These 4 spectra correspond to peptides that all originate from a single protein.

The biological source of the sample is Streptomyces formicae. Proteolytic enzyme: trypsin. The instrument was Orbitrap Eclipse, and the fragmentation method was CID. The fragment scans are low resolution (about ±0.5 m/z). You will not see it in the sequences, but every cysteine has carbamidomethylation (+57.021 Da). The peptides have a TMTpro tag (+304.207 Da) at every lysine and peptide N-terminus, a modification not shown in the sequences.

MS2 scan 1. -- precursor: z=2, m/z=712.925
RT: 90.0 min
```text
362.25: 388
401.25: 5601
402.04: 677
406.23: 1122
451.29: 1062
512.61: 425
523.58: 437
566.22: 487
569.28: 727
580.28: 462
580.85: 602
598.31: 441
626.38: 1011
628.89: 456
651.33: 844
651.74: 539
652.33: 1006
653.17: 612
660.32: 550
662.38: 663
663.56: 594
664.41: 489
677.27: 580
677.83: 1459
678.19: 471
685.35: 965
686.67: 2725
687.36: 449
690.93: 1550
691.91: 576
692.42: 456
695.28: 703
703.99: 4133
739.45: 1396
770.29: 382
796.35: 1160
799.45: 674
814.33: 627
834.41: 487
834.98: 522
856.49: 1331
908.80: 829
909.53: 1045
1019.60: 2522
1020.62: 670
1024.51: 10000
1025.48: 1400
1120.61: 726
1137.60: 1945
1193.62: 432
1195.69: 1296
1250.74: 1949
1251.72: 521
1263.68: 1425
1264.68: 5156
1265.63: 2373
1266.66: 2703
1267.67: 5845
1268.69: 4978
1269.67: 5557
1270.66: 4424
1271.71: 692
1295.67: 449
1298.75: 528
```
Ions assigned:
mz,ion
401.25,y3 +LLR
799.45,y7
856.49,y8 +G
1019.60,y9 +Y
406.23,b1 +T
569.28,b2 +Y
626.38,b3 +G
739.45,b4 +L
796.35,b5 +G
909.53,b6 +L
1024.51,b7 +D
1137.60,b8 +L
1250.74,b9 +L
1120.61,b8-17
598.31,a3
703.99,precursor-18^2+
1020.62,y9 13C
1025.48,b7 13C
1251.72,b9 13C
Best candidate: TYGLGLDLLR, probability 0.99

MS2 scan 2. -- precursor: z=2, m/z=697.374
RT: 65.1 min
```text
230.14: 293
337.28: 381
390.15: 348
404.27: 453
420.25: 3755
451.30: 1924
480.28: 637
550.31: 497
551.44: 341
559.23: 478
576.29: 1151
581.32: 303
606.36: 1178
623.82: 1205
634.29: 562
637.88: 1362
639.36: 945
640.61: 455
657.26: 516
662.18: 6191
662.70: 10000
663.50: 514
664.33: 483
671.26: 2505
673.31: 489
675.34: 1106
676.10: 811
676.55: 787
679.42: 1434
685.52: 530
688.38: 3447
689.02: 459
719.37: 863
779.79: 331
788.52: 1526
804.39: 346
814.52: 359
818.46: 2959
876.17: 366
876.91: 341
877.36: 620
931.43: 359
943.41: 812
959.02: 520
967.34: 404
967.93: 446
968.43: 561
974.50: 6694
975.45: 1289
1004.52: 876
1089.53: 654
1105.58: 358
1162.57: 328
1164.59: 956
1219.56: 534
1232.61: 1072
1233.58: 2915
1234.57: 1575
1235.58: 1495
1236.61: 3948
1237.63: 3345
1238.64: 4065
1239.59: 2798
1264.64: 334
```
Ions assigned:
mz,ion
390.15,y4
576.29,y5 +W
675.34,y6 +V
788.52,y7 +L
974.50,y9 +GE
420.25,b1 +D
606.36,b3 +GE
719.37,b4 +L
818.46,b5 +V
1004.52,b6 +W
1105.58,b7 +T
1162.57,b8 +G
1219.56,b9 +G
559.23,y5-17
657.26,y6-18
688.38,precursor-18^2+
975.45,y9 13C
Best candidate: DGELVWTGGR, probability 0.99

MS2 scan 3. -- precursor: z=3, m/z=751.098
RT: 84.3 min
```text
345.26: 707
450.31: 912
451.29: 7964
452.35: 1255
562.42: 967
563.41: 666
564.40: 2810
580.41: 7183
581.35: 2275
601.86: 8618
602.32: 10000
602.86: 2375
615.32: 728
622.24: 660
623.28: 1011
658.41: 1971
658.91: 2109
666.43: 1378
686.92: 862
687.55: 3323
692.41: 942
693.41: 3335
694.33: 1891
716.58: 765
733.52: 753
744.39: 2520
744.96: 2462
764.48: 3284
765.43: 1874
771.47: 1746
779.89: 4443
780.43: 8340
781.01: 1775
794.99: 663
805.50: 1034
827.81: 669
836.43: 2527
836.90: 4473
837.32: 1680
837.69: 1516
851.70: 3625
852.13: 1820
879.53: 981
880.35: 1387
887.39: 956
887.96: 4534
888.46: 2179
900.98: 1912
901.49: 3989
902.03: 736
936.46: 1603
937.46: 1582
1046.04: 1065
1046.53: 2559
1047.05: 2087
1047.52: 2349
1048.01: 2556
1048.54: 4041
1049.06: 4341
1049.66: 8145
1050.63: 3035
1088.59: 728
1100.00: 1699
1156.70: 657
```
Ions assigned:
mz,ion
451.29,y1 +K
580.41,y2 +E
693.41,y3 +L
764.48,y4 +A
879.53,y5 +D
936.46,y6 +G
1049.66,y7 +L
345.26,b3^2+ +LRD
602.32,b8^2+
658.41,b9^2+ +L
686.92,b10^2+ +G
744.39,b11^2+ +D
779.89,b12^2+ +A
836.90,b13^2+ +L
900.98,b14^2+ +E
452.35,y1 13C
581.35,y2 13C
694.33,y3 13C
765.43,y4 13C
1050.63,y7 13C
Best candidate: LRDEGVLDLGDALEK, probability 0.99

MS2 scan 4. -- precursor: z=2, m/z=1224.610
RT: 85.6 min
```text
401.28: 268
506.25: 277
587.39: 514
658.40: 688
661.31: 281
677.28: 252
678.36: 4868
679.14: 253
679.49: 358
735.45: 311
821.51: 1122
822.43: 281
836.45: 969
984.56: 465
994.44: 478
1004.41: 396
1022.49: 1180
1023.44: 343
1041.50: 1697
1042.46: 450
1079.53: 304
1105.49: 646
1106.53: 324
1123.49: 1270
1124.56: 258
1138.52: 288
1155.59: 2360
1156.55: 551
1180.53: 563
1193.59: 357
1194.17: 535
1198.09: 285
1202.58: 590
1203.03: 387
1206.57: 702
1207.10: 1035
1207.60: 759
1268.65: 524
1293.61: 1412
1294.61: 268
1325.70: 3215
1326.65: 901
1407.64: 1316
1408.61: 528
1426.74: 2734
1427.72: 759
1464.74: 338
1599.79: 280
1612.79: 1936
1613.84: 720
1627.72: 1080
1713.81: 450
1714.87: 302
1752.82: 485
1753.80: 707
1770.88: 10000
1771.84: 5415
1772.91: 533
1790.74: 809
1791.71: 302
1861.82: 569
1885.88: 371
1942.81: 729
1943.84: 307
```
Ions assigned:
mz,ion
401.28,y3 +LLR
587.39,y5 +GE
658.40,y6 +A
821.51,y7 +Y
984.56,y8 +Y
1041.50,y9 +G
1155.59,y10 +N
1268.65,y11 +L
1325.70,y12 +G
1426.74,y13 +T
1612.79,y14 +W
1713.81,y15 +T
1770.88,y16 +G
1885.88,y17 +D
1942.81,y18 +G
506.25,b2 +SN
678.36,b4 +GD
735.45,b5 +G
836.45,b6 +T
1022.49,b7 +W
1123.49,b8 +T
1180.53,b9 +G
1293.61,b10 +L
1407.64,b11 +N
1464.74,b12 +G
1627.72,b13 +Y
1790.74,b14 +Y
1861.82,b15 +A
1138.52,y10-17
1752.82,y16-18
1753.80,y16-17
661.31,b4-17
1004.41,b7-18
1105.49,b8-18
994.44,a7
1599.79,a13
822.43,y7 13C
1042.46,y9 13C
1124.56,b8 13C
1156.55,y10 13C
1294.61,b10 13C
1326.65,y12 13C
1408.61,b11 13C
1427.72,y13 13C
1613.84,y14 13C
1714.87,y15 13C
1771.84,y16 13C
1791.71,b14 13C
1943.84,y18 13C
Best candidate: SNGDGTWTGLNGYYAGELLR, probability 0.99

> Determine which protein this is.
Beta-lactamase (KY5_4029c, A0A291QC29).

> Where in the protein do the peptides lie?
DGELVWTGGR (39-48), LRDEGVLDLGDALEK (79-93), TYGLGLDLLR (274-283), SNGDGTWTGLNGYYAGELLR (397-416).

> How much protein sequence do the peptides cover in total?
They cover 12% of the protein, 55 of its 459 residues.